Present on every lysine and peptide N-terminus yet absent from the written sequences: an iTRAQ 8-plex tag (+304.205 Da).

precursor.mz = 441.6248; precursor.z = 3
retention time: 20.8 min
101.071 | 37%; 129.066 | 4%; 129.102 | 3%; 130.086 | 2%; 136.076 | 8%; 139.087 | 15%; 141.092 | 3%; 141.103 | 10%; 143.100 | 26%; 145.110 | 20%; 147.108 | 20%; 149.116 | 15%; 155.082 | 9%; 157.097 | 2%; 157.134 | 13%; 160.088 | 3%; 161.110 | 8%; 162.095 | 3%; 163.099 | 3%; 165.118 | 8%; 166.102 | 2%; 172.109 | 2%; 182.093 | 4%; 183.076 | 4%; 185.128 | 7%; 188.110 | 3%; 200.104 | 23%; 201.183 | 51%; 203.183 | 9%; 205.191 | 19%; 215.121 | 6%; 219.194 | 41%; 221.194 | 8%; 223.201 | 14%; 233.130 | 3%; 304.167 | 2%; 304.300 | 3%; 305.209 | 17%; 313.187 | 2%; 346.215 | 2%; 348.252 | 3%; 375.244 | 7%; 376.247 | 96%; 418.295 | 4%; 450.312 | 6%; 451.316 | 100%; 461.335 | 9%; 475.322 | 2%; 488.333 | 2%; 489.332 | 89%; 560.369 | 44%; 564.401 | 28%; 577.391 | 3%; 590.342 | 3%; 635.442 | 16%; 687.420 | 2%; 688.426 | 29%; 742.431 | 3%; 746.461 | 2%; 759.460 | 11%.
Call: ALAQALK
Confidence: 70%
Alternatives: ALAQAIK - 30%
Leucine and isoleucine cannot be told apart here.
Measured neutral mass: 1321.853 Da
Interpreted peaks, assuming the first:
101.071 Q immonium
157.134 int. LA-CO
172.109 int. AQ-CO
185.128 int. LA
200.104 int. AQ
305.209 intact tag
313.187 int. LAQ
348.252 a1
376.247 b1
451.316 y1
461.335 a2
489.332 b2
560.369 b3
564.401 y2
635.442 y3
688.426 b4
742.431 b5-NH3
746.461 y4-NH3
759.460 b5

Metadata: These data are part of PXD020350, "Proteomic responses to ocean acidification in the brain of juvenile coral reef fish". The sample was sourced from Acanthochromis polyacanthus. The sample: material: whole brain; time: juvenile, 5 weeks old; extract: protein, tryptic peptides, SCX fractionated; mixed channels: control and elevated CO2 (short-term, long-term, inter-generational) for sensitive and tolerant parental phenotypes. Proteolysis was carried out with trypsin. Measured on Q Exactive HF.